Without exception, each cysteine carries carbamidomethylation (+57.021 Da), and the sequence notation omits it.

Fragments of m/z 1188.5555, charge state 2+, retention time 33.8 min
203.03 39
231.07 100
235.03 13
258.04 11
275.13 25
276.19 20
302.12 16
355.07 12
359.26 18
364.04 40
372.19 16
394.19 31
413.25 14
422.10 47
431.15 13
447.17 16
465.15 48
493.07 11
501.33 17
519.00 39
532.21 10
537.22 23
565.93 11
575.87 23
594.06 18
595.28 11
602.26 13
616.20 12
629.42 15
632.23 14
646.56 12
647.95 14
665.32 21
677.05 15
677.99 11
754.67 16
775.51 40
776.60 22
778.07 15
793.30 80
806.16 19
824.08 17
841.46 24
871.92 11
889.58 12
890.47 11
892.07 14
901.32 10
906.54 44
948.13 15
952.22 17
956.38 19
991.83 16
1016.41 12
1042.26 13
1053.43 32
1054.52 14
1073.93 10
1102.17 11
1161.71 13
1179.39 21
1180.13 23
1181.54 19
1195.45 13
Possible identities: {"TEYAETEQNEQFIQQDFKK": "almost certain"}
Modified residues: none
Molecular formula: C104H154N26O38
Explained intensity: 50%
Cleavages seen: 14 of 18
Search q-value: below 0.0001
Protein's organism: Bacillus subtilis
Observed mass: 2375.096 Da
Residues whose order the peaks leave open: T1-E2, E7-Q8, N9-E10
Fragment matches: a2 203.03, b2 231.07, y2 275.13, b3 394.19, y3 422.10, b4-H2O 447.17, b4 465.15, y4 537.22, b5 594.06, y5 665.32, y6 793.30, b7-H2O 806.16, y13(2+) 841.46, y14(2+) 892.07, y7 906.54, b8 952.22, y15(2+) 956.38, y8 1053.43, y8 M+1 1054.52, precursor-H2O(2+) 1179.39, y9 1181.54, b10 1195.45

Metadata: Taxonomy: Bacillus subtilis subsp. subtilis NCIB 3610 = ATCC 6051 = DSM 10. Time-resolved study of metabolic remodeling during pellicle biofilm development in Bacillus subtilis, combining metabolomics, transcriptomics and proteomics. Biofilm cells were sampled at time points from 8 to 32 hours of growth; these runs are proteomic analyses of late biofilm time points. Recorded for this sample: strain: NCIB 3610; material: pellicle biofilm cells; time: 32 h. Enzymatic digestion was performed using trypsin. Fragment ions were generated by HCD. The fragment scans are low resolution (about ±0.5 m/z).